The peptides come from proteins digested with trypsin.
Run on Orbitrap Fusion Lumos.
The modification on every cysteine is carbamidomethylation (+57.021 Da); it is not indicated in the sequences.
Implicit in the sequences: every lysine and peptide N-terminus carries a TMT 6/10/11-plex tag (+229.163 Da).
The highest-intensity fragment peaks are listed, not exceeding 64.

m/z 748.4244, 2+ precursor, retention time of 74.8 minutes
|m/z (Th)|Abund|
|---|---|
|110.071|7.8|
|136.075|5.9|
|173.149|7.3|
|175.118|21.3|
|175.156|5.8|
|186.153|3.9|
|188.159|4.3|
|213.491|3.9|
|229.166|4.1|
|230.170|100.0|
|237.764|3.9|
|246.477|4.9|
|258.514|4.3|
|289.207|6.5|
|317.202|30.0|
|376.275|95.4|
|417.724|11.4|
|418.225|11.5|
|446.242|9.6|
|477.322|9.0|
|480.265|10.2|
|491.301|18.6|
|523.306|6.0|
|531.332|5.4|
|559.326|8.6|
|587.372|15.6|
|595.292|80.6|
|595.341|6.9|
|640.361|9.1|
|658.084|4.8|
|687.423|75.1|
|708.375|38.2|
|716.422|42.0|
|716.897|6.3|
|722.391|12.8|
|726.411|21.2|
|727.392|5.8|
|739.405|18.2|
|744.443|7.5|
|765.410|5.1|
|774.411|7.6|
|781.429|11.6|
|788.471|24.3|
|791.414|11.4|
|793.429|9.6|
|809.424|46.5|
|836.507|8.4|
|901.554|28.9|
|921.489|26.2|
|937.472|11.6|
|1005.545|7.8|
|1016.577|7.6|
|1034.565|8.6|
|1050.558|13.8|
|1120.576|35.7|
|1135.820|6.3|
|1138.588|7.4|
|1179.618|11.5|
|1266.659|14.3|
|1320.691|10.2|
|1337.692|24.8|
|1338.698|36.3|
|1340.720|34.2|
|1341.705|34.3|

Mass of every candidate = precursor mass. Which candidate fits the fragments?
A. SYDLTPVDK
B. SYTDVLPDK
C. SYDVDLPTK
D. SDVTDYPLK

Choose A, SYDLTPVDK.

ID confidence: firm
Fragment matches:
376.275	y1+
491.301	y2+
687.423	y4+
788.471	y5+
901.554	y6+
1016.577	y7+
317.202	b1+
480.265	b2+
595.292	b3+
708.375	b4+
809.424	b5+
1005.545	b7+
1120.576	b8+
791.414	b5-H2O+
289.207	a1+
781.429	a5+
136.075	Imm-Y
230.170	intact tag